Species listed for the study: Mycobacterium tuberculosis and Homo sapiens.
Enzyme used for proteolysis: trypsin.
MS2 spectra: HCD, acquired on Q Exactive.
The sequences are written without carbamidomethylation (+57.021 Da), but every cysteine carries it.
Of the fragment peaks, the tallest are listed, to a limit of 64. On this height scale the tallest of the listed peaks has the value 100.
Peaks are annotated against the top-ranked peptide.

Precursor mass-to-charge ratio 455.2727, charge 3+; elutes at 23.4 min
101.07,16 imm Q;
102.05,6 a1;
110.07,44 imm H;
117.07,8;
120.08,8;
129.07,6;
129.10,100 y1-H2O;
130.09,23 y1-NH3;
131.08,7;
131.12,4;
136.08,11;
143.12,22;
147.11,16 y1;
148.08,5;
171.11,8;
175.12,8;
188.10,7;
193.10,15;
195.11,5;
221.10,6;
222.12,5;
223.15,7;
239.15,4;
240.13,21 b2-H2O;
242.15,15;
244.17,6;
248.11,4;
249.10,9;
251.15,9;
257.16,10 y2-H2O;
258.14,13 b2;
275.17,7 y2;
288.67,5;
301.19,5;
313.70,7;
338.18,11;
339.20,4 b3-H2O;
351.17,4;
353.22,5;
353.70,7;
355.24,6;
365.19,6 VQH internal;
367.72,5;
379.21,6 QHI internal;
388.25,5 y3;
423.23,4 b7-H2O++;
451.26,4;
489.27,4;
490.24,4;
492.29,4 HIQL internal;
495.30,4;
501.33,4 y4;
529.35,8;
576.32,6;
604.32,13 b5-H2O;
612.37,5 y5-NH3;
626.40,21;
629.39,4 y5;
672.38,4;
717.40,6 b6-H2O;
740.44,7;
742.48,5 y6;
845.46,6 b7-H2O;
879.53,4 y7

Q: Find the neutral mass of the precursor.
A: With 1.00728 as the proton mass, (m/z − 1.00728) × 3 = 1362.796 Da.

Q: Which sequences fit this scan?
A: EKVQHIQLLQK (99%)

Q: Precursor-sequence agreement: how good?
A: Expected m/z 455.2734; deviation -1.5 ppm.

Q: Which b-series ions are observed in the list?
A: b2.

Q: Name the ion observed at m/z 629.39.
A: At m/z 629.39: y5, corresponding to the last 5 residues (QLLQK), charge 1+.